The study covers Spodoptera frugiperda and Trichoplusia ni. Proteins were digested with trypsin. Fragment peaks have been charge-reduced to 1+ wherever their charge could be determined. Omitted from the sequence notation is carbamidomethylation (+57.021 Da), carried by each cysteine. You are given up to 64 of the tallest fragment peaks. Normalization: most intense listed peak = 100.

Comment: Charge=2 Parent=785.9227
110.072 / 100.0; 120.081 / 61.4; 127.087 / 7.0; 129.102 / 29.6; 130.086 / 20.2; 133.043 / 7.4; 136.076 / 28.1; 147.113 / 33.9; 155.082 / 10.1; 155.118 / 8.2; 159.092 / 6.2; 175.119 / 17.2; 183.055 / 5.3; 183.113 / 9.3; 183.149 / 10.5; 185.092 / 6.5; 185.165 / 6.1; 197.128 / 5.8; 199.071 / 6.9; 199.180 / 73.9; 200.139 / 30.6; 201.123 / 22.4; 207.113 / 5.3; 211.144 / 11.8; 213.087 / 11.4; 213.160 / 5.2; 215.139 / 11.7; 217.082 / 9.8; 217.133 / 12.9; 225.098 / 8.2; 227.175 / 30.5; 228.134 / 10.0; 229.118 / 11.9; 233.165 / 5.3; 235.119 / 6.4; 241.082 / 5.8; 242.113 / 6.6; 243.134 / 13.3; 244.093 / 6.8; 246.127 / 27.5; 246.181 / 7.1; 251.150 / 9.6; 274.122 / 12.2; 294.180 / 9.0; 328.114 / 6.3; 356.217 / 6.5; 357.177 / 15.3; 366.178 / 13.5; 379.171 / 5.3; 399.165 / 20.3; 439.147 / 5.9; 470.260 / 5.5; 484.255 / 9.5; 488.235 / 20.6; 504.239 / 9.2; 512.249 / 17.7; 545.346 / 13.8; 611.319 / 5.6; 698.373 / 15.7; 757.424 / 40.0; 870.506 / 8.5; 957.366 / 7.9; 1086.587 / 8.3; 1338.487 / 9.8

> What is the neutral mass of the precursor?
1569.831 Da, the result of (m/z minus 1.00728) times 2.

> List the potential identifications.
LIEESELPDWLVK
Posterior probability: 99%

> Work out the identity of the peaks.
{"129.102": "y1-H2O+", "130.086": "y1-NH3+", "147.113": "y1+", "159.092": "Imm-W", "199.180": "a2+", "227.175": "b2+", "246.181": "y2+", "356.217": "b3+", "399.165": "internal-PDW", "512.249": "internal-LPDW", "545.346": "y4+", "611.319": "internal-PDWLV", "757.424": "y6+", "870.506": "y7+", "1086.587": "y9+"}

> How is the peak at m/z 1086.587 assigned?
The ion y9+ gives the peak at m/z 1086.587; it corresponds to the last 9 residues (SELPDWLVK), charge 1+.

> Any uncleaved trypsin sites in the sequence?
None were missed.